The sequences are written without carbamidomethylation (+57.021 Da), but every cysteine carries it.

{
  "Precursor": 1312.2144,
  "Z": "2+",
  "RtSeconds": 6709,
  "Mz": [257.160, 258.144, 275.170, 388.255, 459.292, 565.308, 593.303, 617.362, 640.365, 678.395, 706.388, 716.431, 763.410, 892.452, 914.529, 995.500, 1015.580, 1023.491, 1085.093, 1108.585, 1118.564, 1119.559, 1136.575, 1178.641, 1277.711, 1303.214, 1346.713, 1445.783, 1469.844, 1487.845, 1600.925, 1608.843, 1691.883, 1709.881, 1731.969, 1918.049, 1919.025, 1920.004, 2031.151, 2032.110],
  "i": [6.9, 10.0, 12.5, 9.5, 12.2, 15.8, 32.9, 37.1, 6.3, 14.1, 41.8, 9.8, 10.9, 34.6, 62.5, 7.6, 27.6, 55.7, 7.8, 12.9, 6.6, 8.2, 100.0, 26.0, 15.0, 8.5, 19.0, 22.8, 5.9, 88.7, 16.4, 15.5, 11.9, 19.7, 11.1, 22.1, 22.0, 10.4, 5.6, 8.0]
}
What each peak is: 275.170: y2, 388.255: y3, 459.292: y4, 617.362: y6, 716.431: y7, 914.529: y9, 1015.580: y10, 1178.641: y11, 1277.711: y12, 1487.845: y14, 1600.925: y15, 1731.969: y16, 1918.049: y18, 593.303: b5, 706.388: b6, 763.410: b7, 892.452: b8, 1023.491: b9, 1136.575: b10, 1346.713: b12, 1445.783: b13, 1608.843: b14, 1709.881: b15, 257.160: y2-H2O, 258.144: y2-NH3, 1469.844: y14-H2O, 1118.564: b10-H2O, 1119.559: b10-NH3, 1691.883: b15-H2O, 565.308: a5, 678.395: a6, 995.500: a9, 1108.585: a10, 1303.214: precursor-H2O 2+
Ranked matches:
1) LLNDHLGEMLPIVYTPTVGTAIQK: 0.99
Chemical formula: C119H195N29O35S
Precursor error: +2.0 ppm
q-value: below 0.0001
Protein: Malate dehydrogenase (BATR1942_12745, A0ABM5M063)
Neutral mass: 2622.414 Da
Stretches of unproven order: L1-H5, P11-I12, P16-T17, G19-T20, Q23-K24

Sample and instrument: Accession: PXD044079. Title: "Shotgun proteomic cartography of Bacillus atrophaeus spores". Species of origin: Bacillus atrophaeus ATCC 9372. Experimental condition: strain: ATCC 9372; material: spores; extract: SDS-PAGE single band, trypsin digest. Digestion protease: trypsin. The data come from Q Exactive HF.